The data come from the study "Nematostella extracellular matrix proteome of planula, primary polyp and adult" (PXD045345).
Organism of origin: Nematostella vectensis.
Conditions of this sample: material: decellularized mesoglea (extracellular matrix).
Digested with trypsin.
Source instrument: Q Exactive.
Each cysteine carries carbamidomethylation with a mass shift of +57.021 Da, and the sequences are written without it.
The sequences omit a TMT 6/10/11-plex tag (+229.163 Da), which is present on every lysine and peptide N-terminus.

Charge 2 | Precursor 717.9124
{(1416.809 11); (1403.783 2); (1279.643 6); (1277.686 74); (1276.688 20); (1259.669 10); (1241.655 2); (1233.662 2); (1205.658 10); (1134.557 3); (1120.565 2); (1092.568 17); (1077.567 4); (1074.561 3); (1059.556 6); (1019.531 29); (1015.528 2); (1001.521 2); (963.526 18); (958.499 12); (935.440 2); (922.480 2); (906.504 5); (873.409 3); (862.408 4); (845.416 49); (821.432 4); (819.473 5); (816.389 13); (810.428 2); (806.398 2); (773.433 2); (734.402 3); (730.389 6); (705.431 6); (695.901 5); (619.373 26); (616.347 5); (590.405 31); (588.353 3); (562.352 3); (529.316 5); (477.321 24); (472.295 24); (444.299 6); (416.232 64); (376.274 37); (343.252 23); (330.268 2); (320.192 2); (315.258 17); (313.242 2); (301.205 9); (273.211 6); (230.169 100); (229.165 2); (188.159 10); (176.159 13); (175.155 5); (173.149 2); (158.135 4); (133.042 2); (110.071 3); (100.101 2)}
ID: LEGSNDITK
Confidence: 0.99
Elemental formula: C56[13C]8H109N13[15N]2O21; Monoisotopic mass: 1433.8132 Da; Precursor mass error: -2.0 ppm; Explained intensity: 52%; Bonds covered: 8 of 8; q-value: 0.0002; Protein: AMP deaminase (NEMVEDRAFT_v1g188407, A7SD62); Organism: Nematostella vectensis; Stretches of unproven order: none
Explained peaks: 230.169 cleaved tag; 315.258 a1; 343.252 b1; 376.274 y1; 444.299 a2; 472.295 b2; 477.321 y2; 529.316 b3; 588.353 a4; 590.405 y3; 616.347 b4; 705.431 y4; 730.389 b5; 819.473 y5; 845.416 b6; 906.504 y6; 958.499 b7; 963.526 y7; 1059.556 b8; 1074.561 y8-18; 1092.568 y8